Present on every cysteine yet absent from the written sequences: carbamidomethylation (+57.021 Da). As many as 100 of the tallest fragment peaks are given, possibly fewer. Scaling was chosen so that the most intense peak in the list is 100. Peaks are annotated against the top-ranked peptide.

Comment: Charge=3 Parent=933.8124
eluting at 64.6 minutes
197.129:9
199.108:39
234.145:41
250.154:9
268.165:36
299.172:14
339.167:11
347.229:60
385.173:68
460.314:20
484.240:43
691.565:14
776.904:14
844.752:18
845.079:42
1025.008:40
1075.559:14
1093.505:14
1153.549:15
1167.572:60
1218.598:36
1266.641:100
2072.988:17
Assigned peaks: 234.145 y2, 347.229 y3, 460.314 y4, 776.904 y14^2+, 1025.008 y18^2+, 1167.572 y21^2+, 844.752 y23^3+, 268.165 b3, 250.154 b3-H2O, 197.129 int PV, 199.108 int PT, 385.173 int PTGE, 484.240 int PTGEV, 845.079 y23^3+ iso1
Rank 1: APVPTGEVYFADSFDRGSLSGWILSK
Match confidence: good
Formula: C129H191N31O39 | Calculated monoisotopic mass: 2798.3915 Da | Error: +8.5 ppm | Share of listed intensity explained: 68% | Bond coverage: 7 of 25 | Protein: Calnexin (Canx, P35564) | Observed mass: 2798.415 Da

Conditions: The sample under study is from Mus musculus. Conditions of this sample: strain: GAN-KP gastric cancer cells; material: extracellular vesicles from conditioned medium. enzyme=trypsin. The spectra were recorded on Q Exactive.